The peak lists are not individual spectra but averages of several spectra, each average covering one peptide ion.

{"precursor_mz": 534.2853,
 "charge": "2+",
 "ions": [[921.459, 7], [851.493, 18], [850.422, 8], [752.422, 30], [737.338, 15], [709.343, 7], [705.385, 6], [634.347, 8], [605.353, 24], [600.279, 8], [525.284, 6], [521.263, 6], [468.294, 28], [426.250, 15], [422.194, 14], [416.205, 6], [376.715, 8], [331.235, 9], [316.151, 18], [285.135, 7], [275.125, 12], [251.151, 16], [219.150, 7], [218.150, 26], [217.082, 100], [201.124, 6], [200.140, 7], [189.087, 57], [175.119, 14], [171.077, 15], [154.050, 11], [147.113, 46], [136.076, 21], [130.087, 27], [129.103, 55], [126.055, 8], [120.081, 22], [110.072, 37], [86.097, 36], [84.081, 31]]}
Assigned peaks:
217.082  b2
189.087  a2
129.103  y1-H2O
147.113  y1
110.072  immonium H
86.097  immonium L/I
84.081  immonium K-NH3
752.422  y6
468.294  y4
130.087  y1-NH3
218.150  y2
605.353  y5
120.081  immonium F
316.151  b3
851.493  y7
251.151  internal HL
426.250  y7^2+
737.338  b6
422.194  internal FHH
275.125  internal HH
331.235  y3
600.279  b5
376.715  y6^2+
850.422  b7
219.150  y2 isotope
921.459  b8
200.140  y2-H2O
285.135  internal FH
709.343  a6
521.263  internal VFHH
201.124  y2-NH3
525.284  prec-H2O^2+
Peptide call: SEVFHHLAK
Certainty: 99%
Close rivals: none in contention
PTMs: none
Formula: C49H74N14O13
Calculated monoisotopic mass: 1066.5560 Da
Explained intensity: 89%
Cleavages seen: 7 of 8
From protein: Enolase (eno, P0A6P9)
Taxon: Escherichia coli

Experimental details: The origin of the sample is Escherichia coli. Peptides were fragmented with HCD.